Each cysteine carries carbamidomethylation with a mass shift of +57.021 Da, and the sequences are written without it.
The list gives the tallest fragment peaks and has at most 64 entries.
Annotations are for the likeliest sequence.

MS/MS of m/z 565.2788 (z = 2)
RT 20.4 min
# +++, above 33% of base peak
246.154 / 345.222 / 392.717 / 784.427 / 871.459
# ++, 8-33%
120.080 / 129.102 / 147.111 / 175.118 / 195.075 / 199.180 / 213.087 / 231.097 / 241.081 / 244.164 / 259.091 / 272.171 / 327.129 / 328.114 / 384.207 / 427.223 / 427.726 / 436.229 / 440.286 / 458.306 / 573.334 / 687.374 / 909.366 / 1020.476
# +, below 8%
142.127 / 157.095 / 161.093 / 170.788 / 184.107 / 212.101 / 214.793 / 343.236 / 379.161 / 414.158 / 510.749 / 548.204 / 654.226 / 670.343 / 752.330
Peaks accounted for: 175.12 -> y1, 184.11 -> PN-CO internal, 212.10 -> PN internal, 231.10 -> a2, 241.08 -> b2-H2O, 246.15 -> y2, 259.09 -> b2, 327.13 -> PND internal, 328.11 -> b3-H2O, 345.22 -> y3, 384.21 -> y7-NH3 2+, 392.72 -> y7 2+, 414.16 -> SPND internal, 427.22 -> y8-H2O 2+, 436.23 -> y8 2+, 458.31 -> y4, 573.33 -> y5, 654.23 -> b6-H2O, 670.34 -> y6-NH3, 687.37 -> y6, 784.43 -> y7, 871.46 -> y8
Best match: EESPNDIVAR (prob. 0.99)
Modified residues: none | Theoretical neutral mass: 1128.5411 Da | Matched intensity: 75% | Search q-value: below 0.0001 | Protein match: Kinetochore NuLl (knl-3, O76406) | Residues: 245-254 | Protein's organism: Caenorhabditis elegans | Neutral mass: 1128.543 Da | Stretches of unproven order: none

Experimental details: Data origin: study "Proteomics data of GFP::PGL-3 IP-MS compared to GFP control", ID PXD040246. Species sampled: Caenorhabditis elegans. Sample conditions: material: embryos; treatment: heat stress (26 °C); extract: GFP-Trap immunoprecipitation. The protease used was trypsin. Acquisition details: instrument Orbitrap Exploris 480, fragmentation HCD.